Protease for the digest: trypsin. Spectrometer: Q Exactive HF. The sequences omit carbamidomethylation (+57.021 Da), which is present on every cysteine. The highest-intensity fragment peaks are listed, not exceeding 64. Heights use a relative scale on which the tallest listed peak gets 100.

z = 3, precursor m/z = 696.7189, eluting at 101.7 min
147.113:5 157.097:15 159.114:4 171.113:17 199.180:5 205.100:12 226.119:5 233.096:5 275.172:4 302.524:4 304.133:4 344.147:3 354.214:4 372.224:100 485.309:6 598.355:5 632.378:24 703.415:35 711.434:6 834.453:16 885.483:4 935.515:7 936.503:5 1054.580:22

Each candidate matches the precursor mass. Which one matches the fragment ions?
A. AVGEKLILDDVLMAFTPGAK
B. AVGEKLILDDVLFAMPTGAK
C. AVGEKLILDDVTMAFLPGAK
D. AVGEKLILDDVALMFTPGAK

Result: C, AVGEKLILDDVTMAFLPGAK. b and y ions matched: 8 for A, 7 for B, 11 for C and 8 for D.

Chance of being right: 99%
Peak annotations: 372.224 -> y4, 703.415 -> y7, 632.378 -> y6, 1054.580 -> b10, 171.113 -> b2, 834.453 -> y8, 157.097 -> internal VG, 205.100 -> internal TM-28, 485.309 -> y5, 711.434 -> b7, 598.355 -> b6, 147.113 -> y1, 226.119 -> internal PGA, 233.096 -> internal TM, 304.133 -> internal TMA, 354.214 -> y4-18, 275.172 -> y3, 344.147 -> internal LDD